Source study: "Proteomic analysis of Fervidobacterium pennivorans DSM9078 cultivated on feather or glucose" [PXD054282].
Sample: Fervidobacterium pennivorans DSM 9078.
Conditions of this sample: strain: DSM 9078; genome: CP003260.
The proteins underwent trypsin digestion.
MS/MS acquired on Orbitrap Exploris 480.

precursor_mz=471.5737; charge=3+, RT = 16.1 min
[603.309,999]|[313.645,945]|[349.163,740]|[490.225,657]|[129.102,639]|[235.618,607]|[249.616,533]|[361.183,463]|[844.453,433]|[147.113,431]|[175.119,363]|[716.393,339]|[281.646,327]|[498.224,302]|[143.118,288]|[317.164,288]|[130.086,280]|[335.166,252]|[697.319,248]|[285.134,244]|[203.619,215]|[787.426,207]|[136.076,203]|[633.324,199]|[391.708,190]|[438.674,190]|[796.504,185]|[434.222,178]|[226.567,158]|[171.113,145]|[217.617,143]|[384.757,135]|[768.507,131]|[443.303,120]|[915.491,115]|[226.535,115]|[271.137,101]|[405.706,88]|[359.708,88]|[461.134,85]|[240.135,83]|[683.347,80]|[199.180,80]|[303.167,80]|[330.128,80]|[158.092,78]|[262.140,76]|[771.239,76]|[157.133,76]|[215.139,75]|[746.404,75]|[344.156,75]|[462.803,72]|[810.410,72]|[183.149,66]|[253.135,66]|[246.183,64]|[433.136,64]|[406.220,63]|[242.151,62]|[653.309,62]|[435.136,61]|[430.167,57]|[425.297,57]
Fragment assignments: 175.119 y1 +R, 361.183 y3 +GE, 490.225 y4 +E, 603.309 y5 +I, 716.393 y6 +I, 787.426 y7 +A, 844.453 y8 +G, 915.491 y9 +A, 498.224 b4, 249.616 b4^2+, 285.134 b5^2+ +A, 313.645 b6^2+ +G, 697.319 b7 +A, 349.163 b7^2+, 810.410 b8 +I, 405.706 b8^2+, 158.092 y1-NH3, 344.156 y3-NH3, 434.222 b4-CH4SO, 633.324 b7-CH4SO, 746.404 b8-CH4SO, 242.151 internal GAI
Top candidate: RM(ox)GHAGAIIEGER (prob. 99%)
Modifications: oxidation on M2
Molecular formula: C57H97N21O19S
Calculated monoisotopic mass: 1411.6990 Da
Precursor error: +0.2 ppm
Cleavages seen: 8 of 12
Source protein: Succinyl-CoA synthetase, alpha subunit (Ferpe_0306, H9UAA4)
Observed mass: 1411.699 Da
Order not fixed by the main ion series: R1-H4, G11-E12